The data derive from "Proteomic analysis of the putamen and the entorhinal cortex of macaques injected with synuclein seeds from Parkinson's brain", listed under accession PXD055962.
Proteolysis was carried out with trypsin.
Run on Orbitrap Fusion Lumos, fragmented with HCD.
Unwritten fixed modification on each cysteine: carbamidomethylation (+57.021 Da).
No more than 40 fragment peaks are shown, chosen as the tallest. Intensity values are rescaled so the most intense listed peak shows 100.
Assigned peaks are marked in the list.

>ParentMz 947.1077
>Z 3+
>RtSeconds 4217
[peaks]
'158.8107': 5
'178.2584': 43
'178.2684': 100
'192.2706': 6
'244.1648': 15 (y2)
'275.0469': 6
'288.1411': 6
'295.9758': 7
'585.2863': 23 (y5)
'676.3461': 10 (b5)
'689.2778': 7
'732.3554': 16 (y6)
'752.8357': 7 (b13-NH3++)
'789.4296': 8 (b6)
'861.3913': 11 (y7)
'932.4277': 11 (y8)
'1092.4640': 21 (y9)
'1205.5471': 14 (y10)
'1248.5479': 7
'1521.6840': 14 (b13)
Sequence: LYYHVLGTDQSEDILCAEFPDEPK - high, 90%
PTMs: only the fixed ones; Formula: C127H187N29O43S; Theoretical neutral mass: 2838.3058 Da; Explained intensity: 44%; Cleavages seen: 10 of 23; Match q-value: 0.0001; Protein: Prolyl endopeptidase (PREP, A0A096NAZ8); Residues whose order the peaks leave open: L1-V5, G7-D13, P20-E22, P23-K24